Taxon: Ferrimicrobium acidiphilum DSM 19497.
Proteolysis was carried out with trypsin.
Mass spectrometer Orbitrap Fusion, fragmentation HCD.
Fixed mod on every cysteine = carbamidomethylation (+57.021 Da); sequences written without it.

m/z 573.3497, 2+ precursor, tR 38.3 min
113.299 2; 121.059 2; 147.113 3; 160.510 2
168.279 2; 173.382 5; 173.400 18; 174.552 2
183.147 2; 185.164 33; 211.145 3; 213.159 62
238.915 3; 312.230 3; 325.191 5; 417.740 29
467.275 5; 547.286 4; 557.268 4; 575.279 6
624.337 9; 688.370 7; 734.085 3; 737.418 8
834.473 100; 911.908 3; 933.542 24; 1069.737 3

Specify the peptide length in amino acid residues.
Residues: 10.

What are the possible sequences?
{"VLVPLNSYIK": 0.99}

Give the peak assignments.
147.113 (y1), 185.164 (a2), 211.145 (int. PL), 213.159 (b2), 312.230 (b3), 417.740 (y7^2), 467.275 (y8^2), 575.279 (int. PLNSY), 624.337 (y5), 688.370 (int. PLNSYI), 737.418 (y6), 834.473 (y7), 933.542 (y8)

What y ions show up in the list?
y1, y5, y6, y7 and y8.

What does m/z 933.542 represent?
m/z 933.542 corresponds to y8, i.e. the last 8 residues (VPLNSYIK), charge 1+.